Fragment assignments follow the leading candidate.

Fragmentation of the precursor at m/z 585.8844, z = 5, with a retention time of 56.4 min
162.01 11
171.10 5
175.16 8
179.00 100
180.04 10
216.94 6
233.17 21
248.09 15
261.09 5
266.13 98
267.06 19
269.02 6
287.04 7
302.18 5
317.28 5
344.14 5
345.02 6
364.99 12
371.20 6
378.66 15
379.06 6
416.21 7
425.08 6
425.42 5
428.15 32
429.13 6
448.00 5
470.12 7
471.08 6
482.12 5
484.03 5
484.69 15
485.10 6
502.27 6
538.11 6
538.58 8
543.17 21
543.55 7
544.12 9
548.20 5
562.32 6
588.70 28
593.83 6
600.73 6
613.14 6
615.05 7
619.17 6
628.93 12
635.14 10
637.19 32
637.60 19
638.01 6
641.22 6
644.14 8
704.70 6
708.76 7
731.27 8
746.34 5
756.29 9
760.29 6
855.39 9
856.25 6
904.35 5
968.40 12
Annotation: y1 (175.16) | y3 (317.28) | y5 (543.17) | y10++ (588.70) | y11++ (637.19) | y13++ (746.34) | b4 (548.20) | b5 (619.17) | b6 (756.29) | b6++ (378.66) | b7 (855.39) | b8 (968.40) | b8++ (484.69) | y6-NH3 (641.22) | b3-NH3 (416.21) | b7++ or y4-H2O (428.15) | b7 13C (856.25)
First choice: FREDAHVLYSSEAFPTNFRDPEAAR (confident)
Modified residues: none; Elemental formula: C130H189N37O41; Monoisotopic mass: 2924.3842 Da; Mass error: +0.5 ppm; Cleavages seen: 11 of 24; Measured neutral mass: 2924.386 Da; Residues the ladder does not order: F1-D4, Y9-E12, A13-F14, T16-D20, P21-E22

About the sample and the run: Enzymatic digestion was performed using trypsin. Fragmentation technique: HCD. MS2 resolution: low (0.5 m/z tolerance).